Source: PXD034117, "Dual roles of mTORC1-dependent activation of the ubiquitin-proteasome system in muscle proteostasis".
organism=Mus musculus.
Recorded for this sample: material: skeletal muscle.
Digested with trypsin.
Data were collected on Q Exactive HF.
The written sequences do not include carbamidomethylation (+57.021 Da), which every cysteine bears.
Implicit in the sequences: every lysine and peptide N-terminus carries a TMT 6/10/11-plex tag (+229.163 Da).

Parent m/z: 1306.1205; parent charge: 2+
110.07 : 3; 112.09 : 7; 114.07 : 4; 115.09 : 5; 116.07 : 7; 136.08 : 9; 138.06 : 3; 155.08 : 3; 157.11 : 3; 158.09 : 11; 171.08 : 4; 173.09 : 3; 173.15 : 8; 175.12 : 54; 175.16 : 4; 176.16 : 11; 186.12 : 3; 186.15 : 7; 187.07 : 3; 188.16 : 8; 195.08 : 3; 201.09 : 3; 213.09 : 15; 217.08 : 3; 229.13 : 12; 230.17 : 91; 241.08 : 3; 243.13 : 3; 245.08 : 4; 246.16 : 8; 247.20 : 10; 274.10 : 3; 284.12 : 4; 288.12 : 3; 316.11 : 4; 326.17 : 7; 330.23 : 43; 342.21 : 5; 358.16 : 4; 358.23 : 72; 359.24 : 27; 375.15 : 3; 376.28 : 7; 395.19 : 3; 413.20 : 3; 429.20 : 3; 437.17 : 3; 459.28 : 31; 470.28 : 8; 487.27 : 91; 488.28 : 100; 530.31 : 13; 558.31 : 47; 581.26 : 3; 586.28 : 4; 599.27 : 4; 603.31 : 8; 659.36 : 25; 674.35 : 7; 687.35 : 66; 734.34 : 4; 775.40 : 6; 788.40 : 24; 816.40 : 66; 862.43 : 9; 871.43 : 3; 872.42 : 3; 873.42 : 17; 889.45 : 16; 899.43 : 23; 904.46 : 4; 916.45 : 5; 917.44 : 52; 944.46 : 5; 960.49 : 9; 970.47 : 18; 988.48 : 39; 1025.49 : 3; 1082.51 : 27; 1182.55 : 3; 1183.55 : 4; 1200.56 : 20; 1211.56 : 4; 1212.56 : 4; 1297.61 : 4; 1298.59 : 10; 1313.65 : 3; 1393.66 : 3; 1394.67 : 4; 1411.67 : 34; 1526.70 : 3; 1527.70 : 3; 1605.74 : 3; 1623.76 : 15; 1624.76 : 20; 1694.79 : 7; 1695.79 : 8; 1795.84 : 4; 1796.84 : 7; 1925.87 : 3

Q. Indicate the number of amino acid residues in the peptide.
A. 22 residues in total.

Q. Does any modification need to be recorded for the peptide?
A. None.

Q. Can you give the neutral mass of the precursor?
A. The calculation (m/z − 1.00728) × 2 returns 2610.226 Da.

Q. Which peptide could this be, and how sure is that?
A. QEAEETAPDLSEGYSTADELAR (prob. 0.99)

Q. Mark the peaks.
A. 488.28 (y4); 487.27 (b2); 230.17 (intact tag); 358.23 (b1); 687.35 (b4); 816.40 (b5); 175.12 (y1); 917.44 (b6); 558.31 (b3); 330.23 (a1); 988.48 (b7); 1411.67 (y13); 459.28 (a2); 359.24 (y3); 1082.51 (y10); 659.36 (a4); 788.40 (a5); 899.43 (b6-H2O); 1624.76 (y15 isotope); 1200.56 (b9); 970.47 (b7-H2O); 889.45 (a6); 213.09 (internal-PD); 1623.76 (y15); 530.31 (a3); 229.13 (y2-NH3); 158.09 (y1-NH3); 1298.59 (y12); 136.08 (immonium Y); 862.43 (y8); 960.49 (a7); 246.16 (y2); 1695.79 (y16 isotope); 470.28 (y4-H2O); 603.31 (y5); 674.35 (y6); 326.17 (internal-PDL); 1796.84 (y17 isotope); 112.09 (immonium R-NH3); 1694.79 (y16); 775.40 (y7); 342.21 (y3-NH3); 245.08 (internal-DE); 316.11 (internal-ADE); 1297.61 (p-NH3++); 1212.56 (y11 isotope); 599.27 (internal-PDLSEG); 358.16 (internal-DEL); 284.12 (internal-APD); 1211.56 (y11); 1394.67 (y13-H2O isotope); 586.28 (y5-NH3); 1795.84 (y17); 375.15 (internal-STAD); 187.07 (internal-EG); 413.20 (internal-PDLS); 1393.66 (y13-H2O); 1313.65 (b10); 1025.49 (y9); 243.13 (internal-EL); 173.09 (internal-TA); 1527.70 (y14 isotope); 157.11 (y1-H2O); 274.10 (internal-SEG); 429.20 (internal-ADEL); 1182.55 (b9-H2O); 288.12 (internal-TAD); 155.08 (internal-TA-H2O); 1605.74 (y15-H2O); 437.17 (internal-SEGY); 201.09 (internal-EA); 1526.70 (y14); 217.08 (internal-SE)

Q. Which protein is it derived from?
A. Obscurin (Obscn, A2AAJ9), residues 5722 to 5743.

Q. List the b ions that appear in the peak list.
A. b1, b2, b3, b4, b5, b6, b7, b9 and b10.

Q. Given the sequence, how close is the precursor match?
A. The deviation from the calculated m/z of 1306.1141 is +4.9 ppm.

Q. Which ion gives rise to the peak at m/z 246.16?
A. What appears at m/z 246.16 is y2, namely the last 2 residues (AR), charge 1+.